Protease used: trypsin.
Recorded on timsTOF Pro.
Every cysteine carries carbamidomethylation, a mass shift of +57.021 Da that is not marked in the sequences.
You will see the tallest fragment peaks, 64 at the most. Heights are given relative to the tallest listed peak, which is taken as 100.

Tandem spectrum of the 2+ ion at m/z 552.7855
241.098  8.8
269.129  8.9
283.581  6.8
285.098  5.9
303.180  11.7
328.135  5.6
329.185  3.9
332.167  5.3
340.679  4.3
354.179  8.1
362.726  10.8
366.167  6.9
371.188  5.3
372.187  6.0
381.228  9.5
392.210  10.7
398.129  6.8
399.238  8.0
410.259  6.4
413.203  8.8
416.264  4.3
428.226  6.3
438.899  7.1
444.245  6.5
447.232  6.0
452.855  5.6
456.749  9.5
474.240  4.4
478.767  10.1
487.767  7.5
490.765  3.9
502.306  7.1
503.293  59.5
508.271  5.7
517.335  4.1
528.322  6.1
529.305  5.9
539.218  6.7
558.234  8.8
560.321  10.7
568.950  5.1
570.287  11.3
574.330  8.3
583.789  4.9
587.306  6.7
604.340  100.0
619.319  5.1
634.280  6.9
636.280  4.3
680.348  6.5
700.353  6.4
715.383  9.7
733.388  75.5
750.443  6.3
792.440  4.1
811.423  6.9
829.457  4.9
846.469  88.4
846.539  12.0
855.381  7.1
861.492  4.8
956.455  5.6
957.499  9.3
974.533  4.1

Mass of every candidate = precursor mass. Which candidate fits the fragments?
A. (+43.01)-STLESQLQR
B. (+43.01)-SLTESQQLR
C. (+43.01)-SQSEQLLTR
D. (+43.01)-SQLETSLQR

D; (+43.01)-SQLETSLQR. The b and y ion matches total 4 for A, 3 for B, 3 for C and 9 for D.

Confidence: probable, 85%
Peak annotations: y5 at 604.340, y7 at 846.469, y6 at 733.388, y4 at 503.293, y2 at 303.180, y8-H2O++ at 478.767, y6-H2O at 715.383, y8-NH3 at 957.499, b3-H2O at 354.179, y3-NH3 at 399.238, y8++ at 487.767, y5-NH3 at 587.306, b3 at 372.187, y7-NH3 at 829.457, y3 at 416.264, y8 at 974.533, int SLQ at 329.185